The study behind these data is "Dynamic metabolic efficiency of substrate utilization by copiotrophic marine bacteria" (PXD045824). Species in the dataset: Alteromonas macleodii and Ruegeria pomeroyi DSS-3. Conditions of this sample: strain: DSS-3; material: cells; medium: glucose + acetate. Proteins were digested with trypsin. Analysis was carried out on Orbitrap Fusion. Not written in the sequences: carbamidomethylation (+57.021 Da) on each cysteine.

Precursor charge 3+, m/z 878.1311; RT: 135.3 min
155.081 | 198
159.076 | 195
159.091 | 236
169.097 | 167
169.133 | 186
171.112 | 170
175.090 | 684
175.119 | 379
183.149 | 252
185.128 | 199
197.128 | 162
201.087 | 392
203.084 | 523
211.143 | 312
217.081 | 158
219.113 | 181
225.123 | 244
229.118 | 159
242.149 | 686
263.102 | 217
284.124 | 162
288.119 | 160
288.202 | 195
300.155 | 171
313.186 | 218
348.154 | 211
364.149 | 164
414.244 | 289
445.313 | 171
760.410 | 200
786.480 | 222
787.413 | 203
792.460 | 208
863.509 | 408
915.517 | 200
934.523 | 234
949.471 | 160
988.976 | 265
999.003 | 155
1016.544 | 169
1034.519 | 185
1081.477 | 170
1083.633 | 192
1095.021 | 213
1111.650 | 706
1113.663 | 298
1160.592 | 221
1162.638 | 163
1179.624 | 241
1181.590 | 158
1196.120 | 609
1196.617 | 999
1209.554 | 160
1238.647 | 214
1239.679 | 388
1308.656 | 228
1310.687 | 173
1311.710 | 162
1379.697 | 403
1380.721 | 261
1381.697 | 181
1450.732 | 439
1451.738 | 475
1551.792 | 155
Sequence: IQASSDAAAALGMLAGAPVELNVTALR plus a sodium ion in place of a proton (+21.982 Da), site not determined, low
Marked peaks:
175.119 y1
225.123 b2-17
242.149 b2
288.202 y2
313.186 b3
786.480 y7
915.517 y8
1111.650 y10
1160.592 y24^2
1196.120 y25^2
1196.617 y25^2 isotope
1209.554 b13